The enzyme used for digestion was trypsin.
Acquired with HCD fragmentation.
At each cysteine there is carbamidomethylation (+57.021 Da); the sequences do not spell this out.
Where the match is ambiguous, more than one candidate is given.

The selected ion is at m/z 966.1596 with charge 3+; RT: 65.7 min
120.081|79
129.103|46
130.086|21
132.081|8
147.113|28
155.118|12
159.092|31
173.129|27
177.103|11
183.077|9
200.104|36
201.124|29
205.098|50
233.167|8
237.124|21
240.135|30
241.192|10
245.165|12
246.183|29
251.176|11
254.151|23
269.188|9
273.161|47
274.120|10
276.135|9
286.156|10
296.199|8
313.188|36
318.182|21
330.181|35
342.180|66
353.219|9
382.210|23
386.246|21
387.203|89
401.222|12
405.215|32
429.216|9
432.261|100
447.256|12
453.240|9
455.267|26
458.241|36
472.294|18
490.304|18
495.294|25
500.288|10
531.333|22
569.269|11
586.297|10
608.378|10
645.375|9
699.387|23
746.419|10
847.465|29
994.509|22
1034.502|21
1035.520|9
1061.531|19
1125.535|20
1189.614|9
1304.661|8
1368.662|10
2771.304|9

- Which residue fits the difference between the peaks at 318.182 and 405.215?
  The spacing comes out at 87.033. That corresponds to serine (S), residue mass 87.032.

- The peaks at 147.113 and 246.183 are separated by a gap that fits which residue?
  The step is 99.070; valine (V) has residue mass 99.068 and matches it.

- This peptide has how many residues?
  Peptide length = 25 residues.

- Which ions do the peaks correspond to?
  120.081 = imm. F | 129.103 = y(1)-H2O | 130.086 = y(1)-NH3 | 147.113 = y(1) | 159.092 = imm. W | 173.129 = LS-CO internal | 177.103 = a(2) | 200.104 = AQ internal | 201.124 = LS internal | 205.098 = b(2) | 246.183 = y(2) | 286.156 = VW internal | 313.188 = IAQ internal | 318.182 = b(3) | 387.203 = b(4)-H2O | 405.215 = b(4) | 432.261 = y(3) | 500.288 = b(5)-H2O | 531.333 = y(4) | 645.375 = y(5) | 699.387 = b(7)-H2O | 746.419 = y(6) | 847.465 = y(7) | 994.509 = y(8) | 1125.535 = y(9) | 1189.614 = y(10)-CH4SO

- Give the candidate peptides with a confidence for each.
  {"FGLSIAQLIDVDEKNQMM[Oxidation]TTNVWVK": 0.95}